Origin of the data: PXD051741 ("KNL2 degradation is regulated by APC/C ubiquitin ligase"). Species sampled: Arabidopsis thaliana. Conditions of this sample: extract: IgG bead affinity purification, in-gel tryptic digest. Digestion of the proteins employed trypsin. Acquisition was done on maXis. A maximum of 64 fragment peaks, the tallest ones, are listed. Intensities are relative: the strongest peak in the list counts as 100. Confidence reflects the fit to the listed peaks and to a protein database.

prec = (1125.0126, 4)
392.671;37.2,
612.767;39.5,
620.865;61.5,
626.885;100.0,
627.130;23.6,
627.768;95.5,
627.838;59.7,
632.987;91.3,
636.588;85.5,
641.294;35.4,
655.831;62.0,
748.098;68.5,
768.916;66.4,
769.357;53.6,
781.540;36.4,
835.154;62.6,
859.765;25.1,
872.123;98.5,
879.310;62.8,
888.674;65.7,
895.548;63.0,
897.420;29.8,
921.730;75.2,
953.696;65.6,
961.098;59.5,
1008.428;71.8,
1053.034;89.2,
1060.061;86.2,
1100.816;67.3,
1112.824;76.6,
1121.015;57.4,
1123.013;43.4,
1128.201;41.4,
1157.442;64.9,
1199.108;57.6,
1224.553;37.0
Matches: {"QQQQQQQQQQQQQQQQQQQQQQQQTVSQNTNSDQSSR": "60%", "another sequence or form": "40%"}
Neutral mass: 4496.021 Da
Annotated peaks:
| m/z | ion |
|---|---|
| 1008.428 | y9 |
| 1224.553 | y21 2+ |
| 641.294 | b5 |
| 769.357 | b6 |
| 897.420 | b7 |